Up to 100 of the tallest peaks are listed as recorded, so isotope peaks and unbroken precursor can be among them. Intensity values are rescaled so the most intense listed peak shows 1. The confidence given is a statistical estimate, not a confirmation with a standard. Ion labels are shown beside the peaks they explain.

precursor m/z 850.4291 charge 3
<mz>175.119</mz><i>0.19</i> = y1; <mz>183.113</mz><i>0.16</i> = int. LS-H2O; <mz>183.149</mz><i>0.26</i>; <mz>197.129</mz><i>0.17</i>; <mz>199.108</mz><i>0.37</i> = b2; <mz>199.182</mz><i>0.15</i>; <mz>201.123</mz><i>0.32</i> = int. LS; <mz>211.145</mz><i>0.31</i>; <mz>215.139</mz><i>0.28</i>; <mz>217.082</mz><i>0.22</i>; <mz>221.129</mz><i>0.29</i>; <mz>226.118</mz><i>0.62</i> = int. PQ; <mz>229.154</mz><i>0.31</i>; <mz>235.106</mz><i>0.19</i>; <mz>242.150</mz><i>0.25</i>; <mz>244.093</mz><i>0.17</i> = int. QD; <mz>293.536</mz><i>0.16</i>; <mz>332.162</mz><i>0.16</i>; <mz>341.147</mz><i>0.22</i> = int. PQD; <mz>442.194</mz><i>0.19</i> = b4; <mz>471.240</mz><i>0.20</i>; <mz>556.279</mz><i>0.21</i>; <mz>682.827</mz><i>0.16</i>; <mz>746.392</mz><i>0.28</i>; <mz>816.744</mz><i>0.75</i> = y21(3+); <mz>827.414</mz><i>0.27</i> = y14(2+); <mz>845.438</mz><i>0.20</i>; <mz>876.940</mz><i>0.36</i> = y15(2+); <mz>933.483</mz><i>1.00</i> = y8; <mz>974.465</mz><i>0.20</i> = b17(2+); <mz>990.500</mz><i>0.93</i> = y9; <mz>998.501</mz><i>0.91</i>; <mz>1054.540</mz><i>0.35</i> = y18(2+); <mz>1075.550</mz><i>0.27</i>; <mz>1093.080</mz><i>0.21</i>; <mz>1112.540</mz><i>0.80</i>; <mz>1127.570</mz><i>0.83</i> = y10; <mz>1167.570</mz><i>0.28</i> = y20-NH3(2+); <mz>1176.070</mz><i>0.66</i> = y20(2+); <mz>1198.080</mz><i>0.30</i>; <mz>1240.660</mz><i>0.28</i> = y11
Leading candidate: TPQDLEIVYSYLHGMEALSNLR (confidence 90%)
Elemental formula: C113H177N29O36S
Calculated mass: 2548.2632 Da
Matched intensity: 56%
From protein: Rap guanine nucleotide exchange factor 2 (Rapgef2, A0A0A6YWG7)
Species: Mus musculus
Measured neutral mass: 2548.265 Da

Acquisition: Sample source (organism): Mus musculus. Sample details: material: brain. Protease for the digest: trypsin. Data acquired on Q Exactive.